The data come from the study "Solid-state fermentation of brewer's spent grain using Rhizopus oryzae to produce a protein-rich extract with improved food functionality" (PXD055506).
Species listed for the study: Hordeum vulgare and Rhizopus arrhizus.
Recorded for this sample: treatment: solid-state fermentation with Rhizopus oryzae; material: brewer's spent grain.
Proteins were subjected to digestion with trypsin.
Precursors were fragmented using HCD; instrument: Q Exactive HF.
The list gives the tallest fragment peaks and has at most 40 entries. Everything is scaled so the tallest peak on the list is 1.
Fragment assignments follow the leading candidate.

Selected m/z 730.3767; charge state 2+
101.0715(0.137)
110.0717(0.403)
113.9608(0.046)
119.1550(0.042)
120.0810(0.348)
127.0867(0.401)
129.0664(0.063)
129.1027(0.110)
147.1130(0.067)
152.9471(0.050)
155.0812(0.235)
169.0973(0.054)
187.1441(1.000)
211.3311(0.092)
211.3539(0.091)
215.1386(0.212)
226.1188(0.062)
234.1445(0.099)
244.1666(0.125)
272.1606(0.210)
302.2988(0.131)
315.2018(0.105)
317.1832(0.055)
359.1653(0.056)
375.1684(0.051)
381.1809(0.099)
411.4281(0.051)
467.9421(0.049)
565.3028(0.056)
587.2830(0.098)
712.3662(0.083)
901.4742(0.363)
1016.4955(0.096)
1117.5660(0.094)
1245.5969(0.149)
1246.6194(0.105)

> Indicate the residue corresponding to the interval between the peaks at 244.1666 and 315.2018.
Delta = 71.0352; match: alanine (A) (residue mass 71.0371).

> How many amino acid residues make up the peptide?
14 amino acid residues.

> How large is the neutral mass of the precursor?
By the relation M = (m/z − 1.00728) × 2, M is 1458.739 Da.

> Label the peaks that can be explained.
y1 = 147.11, y2 = 244.17, y3 = 315.20, y8 = 901.47, y9 = 1016.50, y10 = 1117.57, y12 = 1245.60, b2 = 215.14, b3 = 272.16, y1-H2O = 129.10, a2 = 187.14, internal GA-CO = 101.07, internal GA = 129.07, internal AP = 169.10, internal PFNLD = 587.28, imm(F) = 120.08

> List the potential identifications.
TLGATDPFNLDAPK [very strong]

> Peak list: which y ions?
y1, y2, y3, y8, y9, y10 and y12.

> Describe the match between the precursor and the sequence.
theoretical_mz=730.3750; error=+2.3 ppm.

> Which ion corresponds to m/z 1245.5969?
m/z 1245.5969 is due to y12, that is, the last 12 residues (GATDPFNLDAPK), charge 1+.